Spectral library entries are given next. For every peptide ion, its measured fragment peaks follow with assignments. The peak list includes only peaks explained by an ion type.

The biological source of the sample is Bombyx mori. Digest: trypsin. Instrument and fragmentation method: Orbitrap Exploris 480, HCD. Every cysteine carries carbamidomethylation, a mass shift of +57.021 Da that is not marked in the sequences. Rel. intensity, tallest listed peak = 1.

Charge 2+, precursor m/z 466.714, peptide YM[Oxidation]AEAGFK
[101.071, 0.035] (int. AG-CO)
[102.055, 0.049] (imm(E))
[120.081, 0.138] (imm(F))
[129.067, 0.029] (int. AG)
[129.103, 0.359] (y1-H2O)
[130.087, 0.160] (y1-NH3)
[136.076, 1.000] (imm(Y))
[147.113, 0.215] (y1)
[247.108, 0.107] (b2-CH4SO)
[294.182, 0.063] (y2)
[311.106, 0.057] (b2)
[351.205, 0.077] (y3)
[422.242, 0.141] (y4)
[434.716, 0.093] (precursor-CH4SO²⁺)
[533.270, 0.035] (y5-H2O)
[551.284, 0.059] (y5)
[622.322, 0.335] (y6)
[705.359, 0.175] (y7-CH4SO)
[769.355, 0.121] (y7)
Conf.: very strong, 99%

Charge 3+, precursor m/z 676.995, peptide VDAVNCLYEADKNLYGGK
[187.108, 0.458] (a2)
[204.135, 0.159] (y2)
[215.103, 1.000] (b2)
[261.157, 0.437] (y3)
[286.141, 0.583] (b3)
[388.166, 0.217] (int. NCL)
[424.222, 0.311] (y4)
[629.310, 0.093] (y11²⁺)
[651.347, 0.156] (y6)
[765.871, 0.104] (y13²⁺)
[779.448, 0.182] (y7)
[822.883, 0.193] (y14²⁺)
[894.473, 0.159] (y8)
[965.501, 0.292] (y9)
[1094.552, 0.375] (y10)
[1257.617, 0.450] (y11)
[1370.702, 0.145] (y12)
Conf.: very strong, 99%

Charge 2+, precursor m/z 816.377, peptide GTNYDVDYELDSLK
[159.077, 0.175] (b2)
[198.088, 0.068] (int. TN-H2O)
[216.098, 0.093] (int. TN)
[250.119, 0.403] (int. NY-CO)
[255.110, 0.380] (b3-H2O)
[260.198, 0.092] (y2)
[273.120, 0.279] (b3)
[278.115, 0.252] (int. NY)
[279.097, 0.128] (int. YD)
[293.114, 0.072] (int. YE)
[347.230, 0.343] (y3)
[393.142, 0.181] (int. NYD)
[408.140, 0.102] (int. DYE)
[436.181, 0.083] (b4)
[462.259, 0.334] (y4)
[493.192, 0.070] (int. YDVD)
[507.214, 0.049] (int. VDYE)
[521.228, 0.105] (int. DYEL)
[533.198, 0.063] (b5-H2O)
[534.184, 0.116] (b5-NH3)
[551.212, 0.072] (b5)
[575.342, 0.303] (y5)
[650.275, 0.063] (b6)
[704.385, 0.279] (y6)
[867.448, 0.476] (y7)
[964.474, 0.073] (y8-H2O)
[982.475, 1.000] (y8)
[1081.545, 0.656] (y9)
[1178.557, 0.074] (y10-H2O)
[1196.572, 0.887] (y10)
[1359.636, 0.342] (y11)
[1473.671, 0.073] (y12)
Conf.: very strong, 99%

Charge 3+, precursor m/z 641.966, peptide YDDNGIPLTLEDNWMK
[159.092, 0.406] (imm(W))
[172.073, 0.104] (int. NG)
[183.150, 0.784] (int. IP-CO)
[187.145, 0.364] (int. LT-CO)
[211.145, 0.412] (int. IP)
[215.140, 0.264] (int. LT)
[230.078, 0.192] (int. DN)
[243.134, 0.097] (int. LE)
[251.103, 0.200] (a2)
[278.154, 0.329] (y2)
[279.099, 0.177] (b2)
[285.157, 0.158] (int. NGI)
[287.099, 0.299] (int. DNG)
[294.182, 0.423] (int. PLT-H2O)
[312.193, 0.356] (int. PLT)
[341.111, 0.088] (int. EDN-H2O)
[359.121, 0.151] (int. EDN)
[400.185, 0.086] (int. DNGI)
[402.126, 0.373] (int. DDNG)
[416.157, 0.110] (int. DNW)
[464.234, 0.189] (y3)
[545.205, 0.093] (int. EDNW)
[547.179, 0.124] (b5-H2O)
[548.164, 0.268] (b5-NH3)
[565.191, 0.545] (b5)
[578.277, 0.318] (y4)
[614.805, 0.248] (y10-H2O²⁺)
[623.813, 0.082] (y10²⁺)
[650.280, 0.259] (a6)
[660.265, 0.096] (b6-H2O)
[661.249, 0.251] (b6-NH3)
[678.275, 0.356] (b6)
[693.301, 0.481] (y5)
[775.331, 0.093] (b7)
[804.336, 0.141] (y6-H2O)
[822.348, 1.000] (y6)
[935.433, 0.706] (y7)
[1036.482, 0.948] (y8)
[1149.567, 0.220] (y9)
[1228.605, 0.177] (y10-H2O)
[1246.623, 0.253] (y10)
Conf.: very strong, 99%